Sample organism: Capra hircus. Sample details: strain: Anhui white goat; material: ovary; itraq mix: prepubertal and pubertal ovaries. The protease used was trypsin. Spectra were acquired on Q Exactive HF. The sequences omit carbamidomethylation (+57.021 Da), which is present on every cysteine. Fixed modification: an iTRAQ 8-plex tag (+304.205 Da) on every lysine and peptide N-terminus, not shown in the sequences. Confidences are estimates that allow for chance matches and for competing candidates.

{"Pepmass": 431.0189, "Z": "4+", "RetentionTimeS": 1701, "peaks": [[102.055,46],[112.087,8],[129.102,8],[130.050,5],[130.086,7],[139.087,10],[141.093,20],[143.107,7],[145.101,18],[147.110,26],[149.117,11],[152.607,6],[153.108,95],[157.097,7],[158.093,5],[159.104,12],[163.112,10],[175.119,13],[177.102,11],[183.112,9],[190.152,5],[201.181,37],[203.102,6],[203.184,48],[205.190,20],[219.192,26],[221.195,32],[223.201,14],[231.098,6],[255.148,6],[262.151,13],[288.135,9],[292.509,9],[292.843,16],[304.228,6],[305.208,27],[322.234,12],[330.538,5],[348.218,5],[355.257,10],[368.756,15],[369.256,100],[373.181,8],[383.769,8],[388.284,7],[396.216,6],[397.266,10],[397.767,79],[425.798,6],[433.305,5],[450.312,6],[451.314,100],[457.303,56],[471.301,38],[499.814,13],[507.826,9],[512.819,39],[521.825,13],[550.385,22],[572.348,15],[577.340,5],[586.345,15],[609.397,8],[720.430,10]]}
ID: KGFTEVK - fairly high
Matched intensity: 40%; Backbone bonds with an ion: 6 of 6; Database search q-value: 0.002; Observed mass: 1720.046 Da; Order not shown by the fragments: none
Fragment matches: 369.256: b1^2; 451.314: y1; 397.767: b2^2; 102.055: Imm-E; 512.819: b4-18^2; 471.301: b3^2; 305.208: whole tag; 550.385: y2; 586.345: b5^2; 521.825: b4^2; 433.305: y1-18; 577.340: b5-18^2